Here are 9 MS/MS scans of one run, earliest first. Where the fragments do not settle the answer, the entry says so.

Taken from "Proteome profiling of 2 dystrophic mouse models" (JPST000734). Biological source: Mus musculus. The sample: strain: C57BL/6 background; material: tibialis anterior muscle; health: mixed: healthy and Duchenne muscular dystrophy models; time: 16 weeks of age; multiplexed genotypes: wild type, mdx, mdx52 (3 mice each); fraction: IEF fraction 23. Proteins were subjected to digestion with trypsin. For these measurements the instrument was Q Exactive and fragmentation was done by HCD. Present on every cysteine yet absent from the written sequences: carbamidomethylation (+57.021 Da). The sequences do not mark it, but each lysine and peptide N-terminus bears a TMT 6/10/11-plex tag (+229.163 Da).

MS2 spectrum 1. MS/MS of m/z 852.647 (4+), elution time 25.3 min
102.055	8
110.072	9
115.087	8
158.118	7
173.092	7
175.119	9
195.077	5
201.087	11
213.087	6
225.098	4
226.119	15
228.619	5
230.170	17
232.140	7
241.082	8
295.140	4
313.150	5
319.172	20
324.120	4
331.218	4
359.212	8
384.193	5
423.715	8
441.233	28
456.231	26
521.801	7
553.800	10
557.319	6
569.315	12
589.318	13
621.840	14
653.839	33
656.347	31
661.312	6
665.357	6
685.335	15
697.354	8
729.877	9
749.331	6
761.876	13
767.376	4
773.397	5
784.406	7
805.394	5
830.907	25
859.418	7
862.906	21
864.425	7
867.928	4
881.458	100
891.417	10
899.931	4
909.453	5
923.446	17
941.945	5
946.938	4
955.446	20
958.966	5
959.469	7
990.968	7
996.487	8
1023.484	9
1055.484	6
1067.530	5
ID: EM[Oxidation]QDKAESESDGQAEETADPQSLHSGR via the M+1 peak
Confidence: very high, 99%
Alternative assignments: none close
Share of listed intensity explained: 75% | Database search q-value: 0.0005 | Protein: Eukaryotic translation initiation factor 4 gamma 3 (Eif4g3, Q80XI3) | Location: 463-489 | Stretches of unproven order: M2-D4, E16-T17
Peak annotations: 175.119 y1 | 232.140 y2 | 319.172 y3 | 456.231 y4 | 228.619 y4^2 | 569.315 y5 | 656.347 y6 | 784.406 y7 | 881.458 y8 | 441.233 y8^2 | 996.487 y9 | 1067.530 y10 | 359.212 b1 | 749.331 b4 | 553.800 b5^2 | 589.318 b6^2 | 653.839 b7^2 | 697.354 b8^2 | 761.876 b9^2 | 805.394 b10^2 | 862.906 b11^2 | 891.417 b12^2 | 955.446 b13^2 | 990.968 b14^2 | 1055.484 b15^2 | 767.376 y7-NH3 | 384.193 y7-NH3^2 | 864.425 y8-NH3 | 685.335 b4-CH4SO | 946.938 b13-NH3^2 | 331.218 a1 | 173.092 int(TA) | 201.087 int(AE) | 213.087 int(DP) | 225.098 int(HS) | 226.119 int(PQ) | 295.140 int(PQS-H2O) | 313.150 int(PQS) | 102.055 immonium E | 110.072 immonium H | 230.170 cleaved tag

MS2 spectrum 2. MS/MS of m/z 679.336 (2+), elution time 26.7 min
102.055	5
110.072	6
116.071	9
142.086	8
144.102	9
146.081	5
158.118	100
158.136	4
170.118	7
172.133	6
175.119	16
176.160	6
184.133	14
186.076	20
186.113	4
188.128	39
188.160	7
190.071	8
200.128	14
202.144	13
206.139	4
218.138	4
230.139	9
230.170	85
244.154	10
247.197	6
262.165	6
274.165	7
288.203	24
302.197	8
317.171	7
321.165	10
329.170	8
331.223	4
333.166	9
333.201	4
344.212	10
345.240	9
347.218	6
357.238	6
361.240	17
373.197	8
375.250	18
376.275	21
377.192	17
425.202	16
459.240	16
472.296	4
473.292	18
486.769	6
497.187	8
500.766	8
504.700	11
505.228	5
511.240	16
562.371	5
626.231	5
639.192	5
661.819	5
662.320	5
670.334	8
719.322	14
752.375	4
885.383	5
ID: NDEELNK, carrying a calcium ion in place of two protons (+37.947 Da) at an undetermined site
Confidence: low, 40%
Alternative assignments: something else [low, 60%]
Peak annotations: 376.275 y1 | 344.212 b1 | 459.240 b2 | 626.231 b3 | 473.292 y2-NH3 | 670.334 parent-H2O^2 | 102.055 immonium E | 230.170 cleaved tag

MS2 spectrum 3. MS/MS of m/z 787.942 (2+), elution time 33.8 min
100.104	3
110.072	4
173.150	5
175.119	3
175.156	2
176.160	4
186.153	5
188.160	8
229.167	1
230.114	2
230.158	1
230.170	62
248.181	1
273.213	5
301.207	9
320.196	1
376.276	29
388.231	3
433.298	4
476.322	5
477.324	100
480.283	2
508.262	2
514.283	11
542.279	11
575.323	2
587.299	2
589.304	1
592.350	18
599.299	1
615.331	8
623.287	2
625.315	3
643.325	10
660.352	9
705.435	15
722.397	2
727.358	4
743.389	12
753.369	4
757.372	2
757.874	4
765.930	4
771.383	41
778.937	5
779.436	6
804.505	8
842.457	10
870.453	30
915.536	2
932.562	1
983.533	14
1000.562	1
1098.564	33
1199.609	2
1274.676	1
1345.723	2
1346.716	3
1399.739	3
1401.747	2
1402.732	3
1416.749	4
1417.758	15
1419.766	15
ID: AD[Dehydrated]GSTQVIDTK
Confidence: moderate, 70%
Alternative assignments: ADGS[Dehydrated]TQVIDTK [very low, 15%]; something else [very low, 15%]
Protein: Dihydrolipoyl dehydrogenase, mitochondrial (Dld, O08749) | Location: 167-177
Peak annotations for the first candidate: 376.276 y1 | 477.324 y2 | 592.350 y3 | 705.435 y4 | 804.505 y5 | 932.562 y6 | 1274.676 y10 | 301.207 b1 | 542.279 b4 | 643.325 b5 | 771.383 b6 | 870.453 b7 | 983.533 b8 | 1098.564 b9 | 1199.609 b10 | 575.323 y3-NH3 | 915.536 y6-NH3 | 625.315 b5-H2O | 753.369 b6-H2O | 273.213 a1 | 514.283 a4 | 615.331 a5 | 743.389 a6 | 842.457 a7 | 778.937 parent-H2O^2 | 779.436 parent-NH3^2 | 230.114 int(TQ) | 230.170 cleaved tag

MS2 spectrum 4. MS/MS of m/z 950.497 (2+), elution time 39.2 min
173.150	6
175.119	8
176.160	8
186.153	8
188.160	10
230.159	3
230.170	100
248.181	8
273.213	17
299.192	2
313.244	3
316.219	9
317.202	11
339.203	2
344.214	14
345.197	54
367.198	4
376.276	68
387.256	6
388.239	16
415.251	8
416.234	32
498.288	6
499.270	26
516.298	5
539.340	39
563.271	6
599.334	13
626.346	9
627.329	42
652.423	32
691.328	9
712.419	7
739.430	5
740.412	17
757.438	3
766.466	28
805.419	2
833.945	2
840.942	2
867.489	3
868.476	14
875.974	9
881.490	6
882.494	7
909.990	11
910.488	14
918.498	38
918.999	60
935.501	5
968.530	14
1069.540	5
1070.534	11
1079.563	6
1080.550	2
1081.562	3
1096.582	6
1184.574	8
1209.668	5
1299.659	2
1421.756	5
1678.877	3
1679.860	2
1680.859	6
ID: N[Deamidated]AM[Oxidation]QIQSDNLYK
Confidence: very high, 98%
Alternative assignments: none close
Share of listed intensity explained: 72% | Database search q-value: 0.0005 | Protein: Nebulin (Neb, A0A571BF58) | Location: 1665-1676 | Stretches of unproven order: none
Peak annotations: 376.276 y1 | 539.340 y2 | 652.423 y3 | 766.466 y4 | 881.490 y5 | 968.530 y6 | 1096.582 y7 | 1209.668 y8 | 345.197 b1 | 416.234 b2 | 563.271 b3 | 691.328 b4 | 1079.563 y7-NH3 | 499.270 b3-CH4SO | 627.329 b4-CH4SO | 740.412 b5-CH4SO | 868.476 b6-CH4SO | 1070.534 b8-CH4SO | 1184.574 b9-CH4SO | 317.202 a1 | 388.239 a2 | 918.498 parent-CH4SO^2 | 230.170 cleaved tag | 918.999 parent-CH4SO^2 M+1

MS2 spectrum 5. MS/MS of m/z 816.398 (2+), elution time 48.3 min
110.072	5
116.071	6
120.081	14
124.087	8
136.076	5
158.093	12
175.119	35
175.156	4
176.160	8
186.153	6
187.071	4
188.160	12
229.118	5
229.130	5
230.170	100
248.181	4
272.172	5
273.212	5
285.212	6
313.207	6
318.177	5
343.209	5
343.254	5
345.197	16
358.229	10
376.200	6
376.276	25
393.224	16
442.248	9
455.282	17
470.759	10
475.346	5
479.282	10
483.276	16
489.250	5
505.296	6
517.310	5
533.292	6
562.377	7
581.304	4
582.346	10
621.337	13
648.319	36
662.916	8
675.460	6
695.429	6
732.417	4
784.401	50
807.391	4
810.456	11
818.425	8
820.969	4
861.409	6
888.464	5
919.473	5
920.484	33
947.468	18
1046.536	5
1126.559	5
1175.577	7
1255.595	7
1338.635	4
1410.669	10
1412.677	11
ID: M[Oxidation]GYDLGEVEFAR
Confidence: very high, 99%
Alternative assignments: none close
Share of listed intensity explained: 52% | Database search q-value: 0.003 | Protein: Alpha-actinin-3 (Actn3, O88990) | Location: 791-802 | Specificity: one end was not made by the enzyme | Stretches of unproven order: G2-D4, L5-E7, V8-E9, F10-A11
Peak annotations: 175.119 y1 | 393.224 y3 | 621.337 y5 | 920.484 y8 | 1255.595 y11 | 158.093 y1-NH3 | 229.130 y2-NH3 | 376.200 y3-NH3 | 533.292 b3-CH4SO | 648.319 b4-CH4SO | 818.425 b6-CH4SO | 947.468 b7-CH4SO | 1046.536 b8-CH4SO | 1175.577 b9-CH4SO | 784.401 parent-CH4SO^2 | 120.081 immonium F | 136.076 immonium Y | 230.170 cleaved tag

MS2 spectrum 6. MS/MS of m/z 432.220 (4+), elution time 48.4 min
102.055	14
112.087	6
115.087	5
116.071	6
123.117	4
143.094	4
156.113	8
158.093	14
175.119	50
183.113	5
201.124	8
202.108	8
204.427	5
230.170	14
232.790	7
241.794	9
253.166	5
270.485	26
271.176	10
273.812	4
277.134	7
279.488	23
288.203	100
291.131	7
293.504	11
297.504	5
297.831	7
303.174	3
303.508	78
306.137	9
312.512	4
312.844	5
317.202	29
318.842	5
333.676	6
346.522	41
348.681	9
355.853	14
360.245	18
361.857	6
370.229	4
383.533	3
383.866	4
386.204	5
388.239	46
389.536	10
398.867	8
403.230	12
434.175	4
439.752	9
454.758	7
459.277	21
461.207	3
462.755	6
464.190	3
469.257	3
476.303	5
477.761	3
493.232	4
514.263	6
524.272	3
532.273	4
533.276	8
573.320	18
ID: SAANLIVEEEDLR and a calcium ion in place of two protons (+37.947 Da), position not fixed by the fragments
Confidence: high, 90%
Alternative assignments: none close
Protein: Titin (Ttn, A2ASS6) | Location: 14512-14524
Peak annotations: 175.119 y1 | 288.203 y2 | 403.230 y3 | 532.273 y4 | 464.190 y7^2 | 317.202 b1 | 388.239 b2 | 459.277 b3 | 573.320 b4 | 158.093 y1-NH3 | 271.176 y2-NH3 | 386.204 y3-NH3 | 514.263 y4-H2O | 370.229 b2-H2O | 360.245 a2 | 102.055 immonium E | 112.087 immonium R-NH3 | 230.170 cleaved tag

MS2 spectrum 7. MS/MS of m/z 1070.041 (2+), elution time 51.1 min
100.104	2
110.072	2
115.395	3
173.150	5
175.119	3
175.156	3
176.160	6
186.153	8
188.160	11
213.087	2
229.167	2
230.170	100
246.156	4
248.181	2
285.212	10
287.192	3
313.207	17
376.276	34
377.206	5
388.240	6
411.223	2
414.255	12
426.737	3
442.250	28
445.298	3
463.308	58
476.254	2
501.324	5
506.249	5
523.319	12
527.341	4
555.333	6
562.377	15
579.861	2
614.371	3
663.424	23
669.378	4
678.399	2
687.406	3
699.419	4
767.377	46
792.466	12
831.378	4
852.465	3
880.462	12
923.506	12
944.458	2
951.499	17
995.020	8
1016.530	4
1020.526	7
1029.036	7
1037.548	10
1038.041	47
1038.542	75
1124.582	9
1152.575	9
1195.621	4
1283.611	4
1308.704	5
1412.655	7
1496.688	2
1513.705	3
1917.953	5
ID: M[Oxidation]EID[Dehydrated]DLASNMETVSK
Confidence: low, 45%
Alternative assignments: M[Oxidation]EIDD[Dehydrated]LASNMETVSK [low, 45%]
Protein: Myosin-4 (Myh4, Q5SX39) | Location: 1230-1244
Peak annotations for the first candidate: 376.276 y1 | 463.308 y2 | 562.377 y3 | 663.424 y4 | 792.466 y5 | 923.506 y6 | 1037.548 y7 | 1124.582 y8 | 1195.621 y9 | 1308.704 y10 | 377.206 b1 | 506.249 b2 | 831.378 b5 | 944.458 b6 | 445.298 y2-H2O | 1020.526 y7-NH3 | 442.250 b2-CH4SO | 555.333 b3-CH4SO | 767.377 b5-CH4SO | 880.462 b6-CH4SO | 951.499 b7-CH4SO | 1152.575 b9-CH4SO | 1283.611 b10-CH4SO | 1412.655 b11-CH4SO | 1513.705 b12-CH4SO | 1038.041 parent-CH4SO^2 | 230.170 cleaved tag | 1038.542 parent-CH4SO^2 M+1

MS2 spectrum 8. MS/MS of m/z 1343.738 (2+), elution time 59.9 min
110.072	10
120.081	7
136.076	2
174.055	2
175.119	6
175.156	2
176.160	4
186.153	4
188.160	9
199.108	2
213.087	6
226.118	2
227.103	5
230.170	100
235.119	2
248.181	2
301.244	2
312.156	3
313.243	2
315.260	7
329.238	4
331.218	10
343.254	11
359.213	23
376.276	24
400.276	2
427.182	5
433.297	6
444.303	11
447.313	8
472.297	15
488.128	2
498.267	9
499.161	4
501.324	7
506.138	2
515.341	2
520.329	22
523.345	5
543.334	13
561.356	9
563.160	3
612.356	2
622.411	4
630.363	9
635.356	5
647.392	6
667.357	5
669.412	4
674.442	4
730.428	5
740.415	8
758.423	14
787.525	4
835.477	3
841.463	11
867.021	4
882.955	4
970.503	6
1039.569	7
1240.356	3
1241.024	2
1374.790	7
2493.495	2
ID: LTGPAGDLTLNSYLGFSIDSGK via the M+2 peak
Confidence: very high, 99%
Alternative assignments: none close
Share of listed intensity explained: 47% | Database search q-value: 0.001 | Protein: Integrin alpha-7 (Itga7, Q61738) | Location: 294-315 | Stretches of unproven order: P4-A5, G6-D7, L8-L14, G15-F16, S17-I18
Peak annotations: 376.276 y1 | 433.297 y2 | 520.329 y3 | 635.356 y4 | 835.477 y6 | 1039.569 y8 | 343.254 b1 | 444.303 b2 | 501.324 b3 | 669.412 b5 | 841.463 b7 | 730.428 y5-H2O | 315.260 a1 | 226.118 int(GPA) | 120.081 immonium F | 136.076 immonium Y | 230.170 cleaved tag

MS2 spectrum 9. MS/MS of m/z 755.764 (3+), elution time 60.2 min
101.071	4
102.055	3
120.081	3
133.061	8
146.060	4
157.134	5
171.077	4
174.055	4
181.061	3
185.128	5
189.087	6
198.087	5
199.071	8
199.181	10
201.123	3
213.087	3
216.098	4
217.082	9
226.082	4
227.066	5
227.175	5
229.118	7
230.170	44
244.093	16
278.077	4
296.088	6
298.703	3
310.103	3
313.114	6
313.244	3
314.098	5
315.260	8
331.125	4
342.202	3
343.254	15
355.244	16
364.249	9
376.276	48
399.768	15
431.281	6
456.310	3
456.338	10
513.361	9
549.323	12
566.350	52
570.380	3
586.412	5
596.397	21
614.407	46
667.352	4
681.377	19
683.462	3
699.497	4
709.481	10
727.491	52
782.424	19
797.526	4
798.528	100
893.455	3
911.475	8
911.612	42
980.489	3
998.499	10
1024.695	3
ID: ILGTLALIDQSETDW[Trp->Kynurenin]K
Confidence: high, 90%
Alternative assignments: none close
Share of listed intensity explained: 84% | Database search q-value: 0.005 | Protein: Inorganic pyrophosphatase 2, mitochondrial (Ppa2, Q91VM9) | Location: 183-198 | Stretches of unproven order: D9-Q10
Peak annotations: 376.276 y1 | 566.350 y2 | 681.377 y3 | 782.424 y4 | 911.475 y5 | 998.499 y6 | 343.254 b1 | 456.338 b2 | 513.361 b3 | 614.407 b4 | 727.491 b5 | 798.528 b6 | 911.612 b7 | 1024.695 b8 | 549.323 y2-NH3 | 893.455 y5-H2O | 980.489 y6-H2O | 596.397 b4-H2O | 709.481 b5-H2O | 315.260 a1 | 586.412 a4 | 699.497 a5 | 157.134 int(LA-CO) | 185.128 int(LA) | 189.087 int(SE-CO) | 198.087 int(QS-H2O) | 199.071 int(SE-H2O) | 199.181 int(LI-CO) | 201.123 int(ID-CO) | 216.098 int(QS) | 217.082 int(SE) | 227.175 int(LI) | 229.118 int(ID) | 244.093 int(DQ) | 313.114 int(DQS-H2O) | 331.125 int(DQS) | 342.202 int(LID) | 101.071 immonium Q | 102.055 immonium E | 230.170 cleaved tag